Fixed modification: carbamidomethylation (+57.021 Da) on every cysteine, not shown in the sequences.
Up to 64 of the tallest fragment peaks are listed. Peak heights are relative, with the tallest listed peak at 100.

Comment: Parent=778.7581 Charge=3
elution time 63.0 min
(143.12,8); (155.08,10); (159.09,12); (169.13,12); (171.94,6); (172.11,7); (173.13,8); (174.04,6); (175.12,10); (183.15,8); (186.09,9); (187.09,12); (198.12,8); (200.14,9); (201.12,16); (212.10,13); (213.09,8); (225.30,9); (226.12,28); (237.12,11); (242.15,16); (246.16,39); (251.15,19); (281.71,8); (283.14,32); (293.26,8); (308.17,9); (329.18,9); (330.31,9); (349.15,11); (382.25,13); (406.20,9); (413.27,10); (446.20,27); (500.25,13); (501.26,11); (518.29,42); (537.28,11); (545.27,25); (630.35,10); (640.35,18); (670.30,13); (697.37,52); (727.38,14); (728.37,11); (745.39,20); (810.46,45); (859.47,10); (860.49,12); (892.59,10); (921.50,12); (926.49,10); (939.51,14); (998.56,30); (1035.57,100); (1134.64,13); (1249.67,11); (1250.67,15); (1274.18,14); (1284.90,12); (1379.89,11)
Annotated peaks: 175.12 [y1], 640.35 [y5], 697.37 [y6], 810.46 [y7], 1035.57 [y9], 518.29 [y9^2+], 1134.64 [y10], 1249.67 [y11], 745.39 [b7], 921.50 [y8-NH3], 727.38 [b7-H2O], 728.37 [b7-NH3], 183.15 [a2], 283.14 [int(PGQ)], 329.18 [int(SLQ)], 349.15 [int(GQY)], 446.20 [int(PGQY)], 545.27 [int(PGQYV)], 1250.67 [y11 iso1]
Suggested sequence: LPGQYVSLQVDVPQLGHLQSR
ID confidence: high, 90%
Mods: none; Formula: C104H168N30O31; Calculated monoisotopic mass: 2333.2492 Da; Error: +1.4 ppm; Explained intensity: 48%; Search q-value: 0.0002; Protein's organism: Madurella mycetomatis; Order not shown by the fragments: L1-S7, L8-V10, P13-Q14, H17-S20

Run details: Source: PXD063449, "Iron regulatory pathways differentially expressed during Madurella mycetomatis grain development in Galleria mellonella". Biological source: Madurella mycetomatis. Conditions of this sample: strain: MM55; material: mycelia; treatment: iron limitation; time: 7 days; medium: iron-deplete yeast nitrogen base with glucose and glutamine, pH 6.5; extract: SDS lysate, FASP tryptic digest. Proteolysis was carried out with trypsin. The instrument was Q Exactive, and the fragmentation method was HCD.